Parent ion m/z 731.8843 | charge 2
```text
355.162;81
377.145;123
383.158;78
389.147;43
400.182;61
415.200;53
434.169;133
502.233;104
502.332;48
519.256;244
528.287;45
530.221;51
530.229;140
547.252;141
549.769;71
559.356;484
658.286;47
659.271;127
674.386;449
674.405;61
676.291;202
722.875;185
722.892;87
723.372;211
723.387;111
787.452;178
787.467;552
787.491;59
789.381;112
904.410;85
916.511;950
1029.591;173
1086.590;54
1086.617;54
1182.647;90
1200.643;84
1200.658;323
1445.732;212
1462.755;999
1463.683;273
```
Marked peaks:
502.332	y4
559.356	y5 +G
674.386	y6 +D
787.467	y7 +L
916.511	y8 +E
1029.591	y9 +L
1086.617	y10 +G
1200.658	y11 +N
377.145	b3 +FDN
434.169	b4 +G
547.252	b5 +L
676.291	b6 +E
789.381	b7 +L
904.410	b8 +D
1182.647	y11-H2O
530.221	b5-NH3
658.286	b6-H2O
659.271	b6-NH3
519.256	a5
722.875	p-H2O 2+
723.372	p-NH3 2+
1462.755	p
400.182	int. DNGL
Shortlist:
#1 FDNGLELDGTLLR	99%
Chemical formula: C64H103N17O22 | Monoisotopic mass: 1461.7464 Da | Matched intensity: 77% | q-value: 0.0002

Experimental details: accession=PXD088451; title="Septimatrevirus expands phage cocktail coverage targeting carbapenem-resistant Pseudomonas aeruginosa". Proteolytic enzyme: trypsin. Spectra were acquired on timsTOF HT.